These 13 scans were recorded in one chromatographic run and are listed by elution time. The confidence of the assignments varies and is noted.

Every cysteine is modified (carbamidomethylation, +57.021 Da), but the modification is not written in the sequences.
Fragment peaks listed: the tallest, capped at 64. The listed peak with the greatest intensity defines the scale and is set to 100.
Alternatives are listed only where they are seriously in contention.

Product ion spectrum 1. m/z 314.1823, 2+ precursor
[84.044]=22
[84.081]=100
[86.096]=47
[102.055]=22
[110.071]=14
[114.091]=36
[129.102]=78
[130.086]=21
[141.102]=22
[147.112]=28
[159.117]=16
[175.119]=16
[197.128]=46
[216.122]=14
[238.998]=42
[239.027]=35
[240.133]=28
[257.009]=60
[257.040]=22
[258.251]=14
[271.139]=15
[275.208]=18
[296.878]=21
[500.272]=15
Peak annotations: nothing assigned
Putative peptide: unknown

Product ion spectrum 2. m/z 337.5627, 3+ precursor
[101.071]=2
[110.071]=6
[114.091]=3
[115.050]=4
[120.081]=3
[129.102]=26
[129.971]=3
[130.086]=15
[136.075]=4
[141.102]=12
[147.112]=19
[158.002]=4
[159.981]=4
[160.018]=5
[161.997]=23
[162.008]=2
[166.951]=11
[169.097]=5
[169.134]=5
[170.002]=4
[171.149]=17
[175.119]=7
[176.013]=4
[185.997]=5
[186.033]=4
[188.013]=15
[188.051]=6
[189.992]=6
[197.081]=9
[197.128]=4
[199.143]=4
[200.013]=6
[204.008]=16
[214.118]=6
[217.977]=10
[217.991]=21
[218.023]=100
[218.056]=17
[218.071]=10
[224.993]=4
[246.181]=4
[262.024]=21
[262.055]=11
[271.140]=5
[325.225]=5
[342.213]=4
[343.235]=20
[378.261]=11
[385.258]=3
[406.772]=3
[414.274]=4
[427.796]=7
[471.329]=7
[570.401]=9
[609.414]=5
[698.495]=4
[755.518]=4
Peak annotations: y1 +K (147.112), y2 +V (246.181), y3 +P (343.235), y4 +K (471.329), y5 +V (570.401), y6²⁺ +K(+114.04) (406.772), b2 +VV (199.143), y1-H2O (129.102), y1-NH3 (130.086), y3-H2O (325.225), a2 (171.149)
Putative peptide: VVK(+114.04)VKPVK
Conf.: highly likely
PTMs: a diglycine remnant of ubiquitin on K3 | Formula: C47H87N13O11 | Calculated monoisotopic mass: 1009.6648 Da | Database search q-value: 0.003

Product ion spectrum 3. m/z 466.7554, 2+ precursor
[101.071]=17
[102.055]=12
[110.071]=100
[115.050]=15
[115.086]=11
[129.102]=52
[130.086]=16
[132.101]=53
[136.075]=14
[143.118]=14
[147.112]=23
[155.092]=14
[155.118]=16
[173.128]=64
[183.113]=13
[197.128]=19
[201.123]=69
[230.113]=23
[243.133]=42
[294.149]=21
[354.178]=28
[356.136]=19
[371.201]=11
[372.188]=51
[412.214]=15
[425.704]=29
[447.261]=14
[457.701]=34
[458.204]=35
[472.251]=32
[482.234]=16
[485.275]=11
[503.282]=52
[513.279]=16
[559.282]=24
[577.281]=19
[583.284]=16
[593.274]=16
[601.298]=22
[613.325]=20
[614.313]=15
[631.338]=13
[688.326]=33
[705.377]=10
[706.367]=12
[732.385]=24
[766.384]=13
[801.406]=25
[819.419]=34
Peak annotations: y1 +I (132.101), y3 +K(+114.04)E (503.282), y4 +Q (631.338), y5 +T (732.385), y6 +S (819.419), b2 +IS (201.123), b6 (801.406), y2-H2O (243.133), y3-H2O (485.275), y4-H2O (613.325), y4-NH3 (614.313), b2-H2O (183.113), b4-H2O (412.214), a2 (173.128), int(TQK(+114.04)) (472.251), int(STQK(+114.04)) (559.282), immonium Q (101.071), immonium E (102.055)
Putative peptide: ISTQK(+114.04)EI
Conf.: highly likely
PTMs: a diglycine remnant of ubiquitin on K5 | Formula: C39H69N11O15 | Calculated monoisotopic mass: 931.4975 Da | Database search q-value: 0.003 | Protein: Caveolin-1 (Cav1, P49817)

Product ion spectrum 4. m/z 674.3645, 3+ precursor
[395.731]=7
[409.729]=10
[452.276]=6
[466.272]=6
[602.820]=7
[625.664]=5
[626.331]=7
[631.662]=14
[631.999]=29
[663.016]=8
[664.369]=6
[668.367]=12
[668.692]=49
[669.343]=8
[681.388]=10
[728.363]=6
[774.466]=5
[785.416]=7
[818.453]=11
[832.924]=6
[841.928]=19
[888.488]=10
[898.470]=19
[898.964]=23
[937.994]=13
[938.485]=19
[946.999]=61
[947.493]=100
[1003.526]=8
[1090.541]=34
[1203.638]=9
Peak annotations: y6 (888.488), y7 +D (1003.526), y8 +S (1090.541), y9 +L (1203.638), y11²⁺ +DH (728.363), y13²⁺ +NI (841.928), y14²⁺ +L (898.470), y15²⁺ +P (946.999), y15³⁺ (631.662), b6 (681.388), b7 +H (818.453), b7²⁺ (409.729), b8²⁺ +L (466.272), b15²⁺ (937.994), y13-H2O²⁺ (832.924), y15-NH3²⁺ (938.485), b6-NH3 (664.369), parent-H2O³⁺ (668.367), parent-NH3³⁺ (668.692), y15³⁺ iso1 (631.999), y15²⁺ iso1 (947.493)
Putative peptide: KPLNIDHLSDDK(+114.04)LRDK
Conf.: almost certain
PTMs: a diglycine remnant of ubiquitin on K12 | Formula: C86H145N27O29 | Calculated monoisotopic mass: 2020.0702 Da | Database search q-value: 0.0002 | Protein: Troponin T, fast skeletal muscle (Tnnt3, Q9QZ47)

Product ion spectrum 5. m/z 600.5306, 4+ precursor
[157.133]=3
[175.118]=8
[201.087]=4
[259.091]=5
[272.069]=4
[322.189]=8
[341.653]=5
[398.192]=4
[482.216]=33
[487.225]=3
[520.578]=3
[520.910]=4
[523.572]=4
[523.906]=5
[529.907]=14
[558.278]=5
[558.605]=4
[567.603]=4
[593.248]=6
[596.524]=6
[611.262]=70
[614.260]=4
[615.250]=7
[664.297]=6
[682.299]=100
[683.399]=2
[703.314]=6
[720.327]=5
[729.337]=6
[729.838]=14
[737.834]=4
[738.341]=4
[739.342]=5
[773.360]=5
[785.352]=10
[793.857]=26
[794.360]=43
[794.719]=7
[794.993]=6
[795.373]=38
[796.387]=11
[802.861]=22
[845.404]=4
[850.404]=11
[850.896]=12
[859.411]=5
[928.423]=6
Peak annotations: y1 +R (175.118), y2 +F (322.189), y3 +C (482.216), y4 +E (611.262), y5 +A (682.299), y5²⁺ (341.653), y6 +L (795.373), y6²⁺ (398.192), b6 (703.314), b12²⁺ (738.341), b13²⁺ +E (802.861), b14²⁺ +L (859.411), y4-H2O (593.248), y5-H2O (664.297), b5-H2O (614.260), b5-NH3 (615.250), b7-NH3 (928.423), b12-H2O²⁺ (729.337), b12-NH3²⁺ (729.838), b13-H2O²⁺ (793.857), b13-NH3²⁺ (794.360), b14-H2O²⁺ (850.404), b14-NH3²⁺ (850.896), int(AE) (201.087), int(EE) (259.091)
Putative peptide: QMKEDAK(+114.04)GKSEEELAECFR
Conf.: about even
Also possible: QMKEDAKGK(+114.04)SEEELAECFR, about even
The site of the modification is ambiguous.
Protein: Troponin C, skeletal muscle (Tnnc2, P20801)

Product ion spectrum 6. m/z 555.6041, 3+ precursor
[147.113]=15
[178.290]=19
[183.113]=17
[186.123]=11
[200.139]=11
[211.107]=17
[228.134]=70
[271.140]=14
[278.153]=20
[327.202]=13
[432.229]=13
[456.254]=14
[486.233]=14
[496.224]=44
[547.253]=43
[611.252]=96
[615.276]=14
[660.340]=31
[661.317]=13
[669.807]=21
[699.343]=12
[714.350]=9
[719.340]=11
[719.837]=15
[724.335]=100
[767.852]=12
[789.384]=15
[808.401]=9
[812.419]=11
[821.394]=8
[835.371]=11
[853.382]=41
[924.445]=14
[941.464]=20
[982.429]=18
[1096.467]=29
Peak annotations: y1 +K (147.113), y2 +M (278.153), y4 +AM(+15.99) (496.224), y5 +D (611.252), y6 +L (724.335), y7 +E (853.382), y8 +E (982.429), y9 +N (1096.467), y10²⁺ +K(+114.04) (669.807), y11²⁺ +V (719.340), b2 +LN (228.134), b3 +V (327.202), b6 +K(+114.04)NE (812.419), b7 +E (941.464), y4-CH4SO (432.229), y5-CH4SO (547.253), y6-CH4SO (660.340), y7-CH4SO (789.384), y7-H2O (835.371), y12-NH3²⁺ (767.852), b2-NH3 (211.107), b7-NH3 (924.445), a2 (200.139), int(NVK(+114.04)) (456.254), int(K(+114.04)NE) (486.233), int(K(+114.04)NEE) (615.276), y11²⁺ iso1 (719.837)
Putative peptide: LNVK(+114.04)NEELDAM(+15.99)MK
Conf.: highly likely
Also possible: LNVK(+114.04)NEELDAMM(+15.99)K, less likely
The site of the modification is ambiguous.
PTMs: a diglycine remnant of ubiquitin on K4 and oxidation on M11 | Formula: C68H117N19O25S2 | Calculated monoisotopic mass: 1663.7909 Da | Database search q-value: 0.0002

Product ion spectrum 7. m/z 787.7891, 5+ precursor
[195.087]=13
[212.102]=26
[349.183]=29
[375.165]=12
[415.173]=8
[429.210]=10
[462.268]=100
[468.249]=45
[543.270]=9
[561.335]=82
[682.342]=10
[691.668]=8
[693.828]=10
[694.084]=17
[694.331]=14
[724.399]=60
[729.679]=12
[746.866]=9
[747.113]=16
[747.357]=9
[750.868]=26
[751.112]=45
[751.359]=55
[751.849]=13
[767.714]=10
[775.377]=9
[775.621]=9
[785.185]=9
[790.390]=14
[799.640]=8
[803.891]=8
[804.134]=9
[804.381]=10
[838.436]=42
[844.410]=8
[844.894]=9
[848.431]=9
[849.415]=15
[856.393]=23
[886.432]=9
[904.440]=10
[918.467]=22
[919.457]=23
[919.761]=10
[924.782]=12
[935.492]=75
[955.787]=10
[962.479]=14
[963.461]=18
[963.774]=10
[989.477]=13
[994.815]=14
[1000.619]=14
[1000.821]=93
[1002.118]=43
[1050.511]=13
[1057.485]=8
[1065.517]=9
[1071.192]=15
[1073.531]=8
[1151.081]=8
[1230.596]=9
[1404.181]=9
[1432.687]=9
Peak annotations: y3 +SSR (349.183), y4 +L (462.268), y5 +V (561.335), y6 +Y (724.399), y7 +N (838.436), y8 +P (935.492), y8²⁺ (468.249), y9 +D (1050.511), y27³⁺ (1065.517), b2 +HG (195.087), b4 +GY (415.173), b5 +K (543.270), b8 +PTD (856.393), b11²⁺ +KHK(+114.04) (682.342), b13²⁺ +TD (790.390), b17³⁺ (691.668), b18³⁺ +N (729.679), b23³⁺ (886.432), b24³⁺ +D (924.782), b25³⁺ +L (962.479), b26³⁺ +D (1000.821), b28³⁺ +PN (1071.192), y8-NH3 (918.467), y13-H2O (1432.687), b16-H2O²⁺ (963.461), int(PN) (212.102), int(PNY) (375.165)
Putative peptide: HGGYKPTDKHK(+114.04)TDLNHENLKGGDDLDPNYVLSSR
Conf.: about even
Also possible: HGGYKPTDK(+114.04)HKTDLNHENLKGGDDLDPNYVLSSR, about even
The site of the modification is ambiguous.
Protein: Creatine kinase M-type (Ckm, P07310)

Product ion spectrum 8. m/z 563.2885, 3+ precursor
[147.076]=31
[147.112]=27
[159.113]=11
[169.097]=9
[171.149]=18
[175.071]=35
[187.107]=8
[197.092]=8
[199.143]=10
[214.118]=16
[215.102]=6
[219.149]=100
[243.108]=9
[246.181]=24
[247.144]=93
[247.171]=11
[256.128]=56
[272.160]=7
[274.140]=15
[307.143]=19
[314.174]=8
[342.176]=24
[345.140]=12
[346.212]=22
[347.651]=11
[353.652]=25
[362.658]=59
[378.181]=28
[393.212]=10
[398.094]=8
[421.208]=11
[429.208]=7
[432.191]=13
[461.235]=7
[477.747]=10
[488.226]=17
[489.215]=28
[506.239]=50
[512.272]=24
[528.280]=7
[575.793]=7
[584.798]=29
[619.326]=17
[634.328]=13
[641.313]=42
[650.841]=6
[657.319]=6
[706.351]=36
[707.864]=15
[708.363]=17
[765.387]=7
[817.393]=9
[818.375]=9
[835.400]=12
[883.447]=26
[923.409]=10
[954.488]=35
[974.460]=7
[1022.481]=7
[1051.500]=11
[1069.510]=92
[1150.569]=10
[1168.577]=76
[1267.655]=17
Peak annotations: nothing assigned
Putative peptide: none found

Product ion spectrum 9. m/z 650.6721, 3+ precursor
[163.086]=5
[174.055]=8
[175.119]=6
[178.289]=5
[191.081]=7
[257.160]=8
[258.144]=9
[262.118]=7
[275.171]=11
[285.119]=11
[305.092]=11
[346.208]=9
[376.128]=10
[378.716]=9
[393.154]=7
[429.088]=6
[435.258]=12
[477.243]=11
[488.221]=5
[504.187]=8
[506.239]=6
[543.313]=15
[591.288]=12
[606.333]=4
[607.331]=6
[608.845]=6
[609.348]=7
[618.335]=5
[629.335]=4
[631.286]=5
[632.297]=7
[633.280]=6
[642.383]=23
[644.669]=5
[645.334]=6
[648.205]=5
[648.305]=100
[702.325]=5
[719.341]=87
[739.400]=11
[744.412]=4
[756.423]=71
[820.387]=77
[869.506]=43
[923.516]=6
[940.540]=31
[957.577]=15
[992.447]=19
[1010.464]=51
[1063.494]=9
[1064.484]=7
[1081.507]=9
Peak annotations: nothing assigned
Putative peptide: none found

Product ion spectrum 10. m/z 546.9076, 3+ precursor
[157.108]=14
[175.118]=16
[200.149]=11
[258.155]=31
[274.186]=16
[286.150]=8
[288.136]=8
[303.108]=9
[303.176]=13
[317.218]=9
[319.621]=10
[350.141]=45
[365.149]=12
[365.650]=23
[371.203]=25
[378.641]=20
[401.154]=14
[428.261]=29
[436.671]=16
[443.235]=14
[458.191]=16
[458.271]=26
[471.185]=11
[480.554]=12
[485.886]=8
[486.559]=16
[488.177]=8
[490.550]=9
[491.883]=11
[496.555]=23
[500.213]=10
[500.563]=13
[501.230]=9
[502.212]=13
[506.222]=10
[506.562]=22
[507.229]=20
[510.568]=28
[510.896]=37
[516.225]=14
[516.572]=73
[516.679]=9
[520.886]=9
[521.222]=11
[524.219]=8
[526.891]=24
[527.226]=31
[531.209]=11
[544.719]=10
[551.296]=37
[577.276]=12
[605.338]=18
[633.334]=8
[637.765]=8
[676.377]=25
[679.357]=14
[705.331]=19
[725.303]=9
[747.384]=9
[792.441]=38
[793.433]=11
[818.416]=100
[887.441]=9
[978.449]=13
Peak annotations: nothing assigned
Putative peptide: no confident match

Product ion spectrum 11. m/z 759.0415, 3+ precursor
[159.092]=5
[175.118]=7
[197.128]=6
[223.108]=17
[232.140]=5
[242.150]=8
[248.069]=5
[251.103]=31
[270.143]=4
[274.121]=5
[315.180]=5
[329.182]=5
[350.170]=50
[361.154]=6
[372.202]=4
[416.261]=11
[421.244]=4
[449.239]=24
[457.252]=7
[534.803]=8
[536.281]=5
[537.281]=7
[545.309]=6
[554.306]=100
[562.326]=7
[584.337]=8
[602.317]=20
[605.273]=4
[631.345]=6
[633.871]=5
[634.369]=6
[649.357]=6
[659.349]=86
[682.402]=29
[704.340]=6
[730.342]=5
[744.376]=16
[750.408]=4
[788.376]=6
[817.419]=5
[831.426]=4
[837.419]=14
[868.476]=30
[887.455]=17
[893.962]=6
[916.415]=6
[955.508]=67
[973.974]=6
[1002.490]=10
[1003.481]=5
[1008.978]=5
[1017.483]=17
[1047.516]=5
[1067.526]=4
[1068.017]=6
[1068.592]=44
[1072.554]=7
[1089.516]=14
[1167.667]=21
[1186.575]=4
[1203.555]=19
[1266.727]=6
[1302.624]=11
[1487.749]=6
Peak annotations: y1 +R (175.118), y2 +G (232.140), y4 +AL (416.261), y5 +E (545.309), y6 +G (602.317), y7 +G (659.349), y9 +EV (887.455), y10 +D (1002.490), y11 +S (1089.516), y12 +N (1203.555), y13 +V (1302.624), y15 +GK (1487.749), y15²⁺ (744.376), y16²⁺ +W (837.419), y17²⁺ +L (893.962), y18²⁺ +C (973.974), y19²⁺ +S (1017.483), b3 +AAV (242.150), b4 +S (329.182), b7 +CLW (788.376), b10 +GKV (1072.554), y19-NH3²⁺ (1008.978), int(SCL) (361.154), int(WGK) (372.202), immonium W (159.092)
Putative peptide: AAVSCLWGKVNSDEVGGEALGR
Conf.: almost certain
PTMs: only the fixed ones | Formula: C96H155N29O33S | Calculated monoisotopic mass: 2274.1063 Da | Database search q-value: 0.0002
Likely also present: SYVVLSWKPPGQR (2+), giving b2 (251.103), b3 (350.170), b4 (449.239), y4 (457.252), y5 (554.306), b5 (562.326), b6 (649.357), y6 (682.402), y7 (868.476), y8 (955.508), y9 (1068.592), y10 (1167.667), y11 (1266.727)

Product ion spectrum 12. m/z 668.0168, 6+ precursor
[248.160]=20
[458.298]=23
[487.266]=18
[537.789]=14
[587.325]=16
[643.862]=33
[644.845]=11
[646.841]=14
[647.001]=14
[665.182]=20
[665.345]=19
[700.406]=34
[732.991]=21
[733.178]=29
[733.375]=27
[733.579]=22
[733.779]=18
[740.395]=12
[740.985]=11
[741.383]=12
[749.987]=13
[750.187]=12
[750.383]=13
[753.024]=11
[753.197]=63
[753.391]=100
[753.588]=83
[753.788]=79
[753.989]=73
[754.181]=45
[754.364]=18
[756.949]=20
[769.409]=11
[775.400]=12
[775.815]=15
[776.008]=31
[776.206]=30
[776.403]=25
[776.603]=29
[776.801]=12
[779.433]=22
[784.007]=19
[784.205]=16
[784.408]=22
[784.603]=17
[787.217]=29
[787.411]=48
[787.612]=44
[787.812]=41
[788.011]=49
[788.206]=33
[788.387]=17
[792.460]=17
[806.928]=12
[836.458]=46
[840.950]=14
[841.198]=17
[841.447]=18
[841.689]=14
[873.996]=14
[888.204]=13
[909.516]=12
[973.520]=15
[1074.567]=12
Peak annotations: y2 +TK (248.160), y4 +PI (458.298), y7 +PSH (779.433), y8 +G (836.458), y9 +H (973.520), y9²⁺ (487.266), y10 +T (1074.567), y10²⁺ (537.789), y11²⁺ +V (587.325), y12²⁺ +L (643.862), y13²⁺ +L (700.406), y14²⁺ +I (756.949), y15²⁺ +A (792.460), y16²⁺ +Y (873.996), y17²⁺ +A (909.516), b21³⁺ (753.024), parent-NH3⁶⁺ (665.182), parent-NH3⁶⁺ iso1 (665.345)
Putative peptide: AGLTNWHAGHIEVGHGM(+15.99)ICKAYAILLVTHGPSHPITK
Conf.: highly likely
PTMs: oxidation on M17 | Formula: C180H280N52O48S2 | Calculated monoisotopic mass: 4002.0509 Da | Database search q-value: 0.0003 | Protein: Histone-lysine N-methyltransferase Smyd1 (Smyd1, P97443)

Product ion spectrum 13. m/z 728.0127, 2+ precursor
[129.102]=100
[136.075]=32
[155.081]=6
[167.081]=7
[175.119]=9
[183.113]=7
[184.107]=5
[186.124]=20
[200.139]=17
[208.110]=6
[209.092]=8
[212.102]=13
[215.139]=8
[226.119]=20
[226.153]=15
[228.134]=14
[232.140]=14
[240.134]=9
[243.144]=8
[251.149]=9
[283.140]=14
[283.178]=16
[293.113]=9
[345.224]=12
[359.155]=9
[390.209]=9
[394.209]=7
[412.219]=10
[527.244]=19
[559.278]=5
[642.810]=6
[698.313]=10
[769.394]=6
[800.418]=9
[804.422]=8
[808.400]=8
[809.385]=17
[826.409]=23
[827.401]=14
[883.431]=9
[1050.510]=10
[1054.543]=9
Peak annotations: nothing assigned
Putative peptide: not identified

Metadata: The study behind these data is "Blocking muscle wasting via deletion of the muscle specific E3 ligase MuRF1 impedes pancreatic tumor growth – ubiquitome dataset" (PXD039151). The sample was taken from Mus musculus. Tibialis anterior muscles pooled per group (3-6 mice), proteins extracted and trypsin digested, diGly (K-ε-GG) peptides enriched with the PTMScan Ubiquitin Remnant Motif kit, LC-MS/MS on Orbitrap Fusion Lumos. Experimental condition: material: tibialis anterior muscle (pooled); extract: diGly (K-ε-GG) ubiquitin remnant peptide enrichment. The proteins underwent trypsin digestion. Instrument: Orbitrap Fusion Lumos, HCD.